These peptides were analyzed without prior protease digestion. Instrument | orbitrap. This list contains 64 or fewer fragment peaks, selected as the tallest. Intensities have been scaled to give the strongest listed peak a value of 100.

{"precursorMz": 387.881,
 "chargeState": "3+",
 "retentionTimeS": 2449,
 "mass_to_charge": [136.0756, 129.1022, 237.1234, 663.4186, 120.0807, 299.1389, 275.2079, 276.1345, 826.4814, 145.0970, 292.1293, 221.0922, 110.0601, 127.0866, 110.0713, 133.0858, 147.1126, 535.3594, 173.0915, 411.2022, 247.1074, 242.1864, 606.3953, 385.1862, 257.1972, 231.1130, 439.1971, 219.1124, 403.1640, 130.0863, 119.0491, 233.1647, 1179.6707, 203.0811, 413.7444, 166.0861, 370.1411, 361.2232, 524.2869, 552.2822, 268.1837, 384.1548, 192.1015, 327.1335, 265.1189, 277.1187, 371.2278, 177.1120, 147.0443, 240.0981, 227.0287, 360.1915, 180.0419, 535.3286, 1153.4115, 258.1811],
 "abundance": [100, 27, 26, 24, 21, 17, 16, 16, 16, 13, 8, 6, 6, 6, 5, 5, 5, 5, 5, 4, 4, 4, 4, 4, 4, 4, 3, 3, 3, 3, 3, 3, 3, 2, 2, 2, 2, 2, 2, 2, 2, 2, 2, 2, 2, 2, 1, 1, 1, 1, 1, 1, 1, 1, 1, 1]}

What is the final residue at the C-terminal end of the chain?
Lysine (K)

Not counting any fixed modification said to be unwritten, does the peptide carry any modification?
No modifications to list.

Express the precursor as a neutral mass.
Taking the proton mass 1.00728 off the m/z and then multiplying by 3 gives 1160.621 Da.

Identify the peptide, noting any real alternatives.
ATYYGAFIKK (0.99)

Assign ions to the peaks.
Imm-F	120.08
y1-H2O+	129.10
y1-NH3+	130.09
Imm-Y	136.08
a2+	145.10
y1+	147.11
b2+	173.09
internal AF	219.11
internal YG	221.09
internal TY-CO	237.12
internal IK	242.19
internal TY-H2O	247.11
y2-H2O+	257.20
y2-NH3+	258.18
internal TY	265.12
y4++	268.18
y2+	275.21
internal GAF	276.13
internal YGA	292.13
internal YY-CO	299.14
internal YY	327.13
internal YYG	384.15
y7++	413.74
internal YGAF	439.20
y4+	535.36
y5+	606.40
y6+	663.42
y7+	826.48

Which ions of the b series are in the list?
b2.

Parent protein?
TRAF2 and NCK-interacting protein kinase (TNIK, Q9UKE5), residues 83 to 92; number of other genes with the same peptide: 2.

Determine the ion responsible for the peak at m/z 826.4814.
m/z 826.4814 is assigned as y7+, that is, the last 7 residues (YGAFIKK), charge 1+.

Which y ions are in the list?
y1, y2, y4, y5, y6 and y7.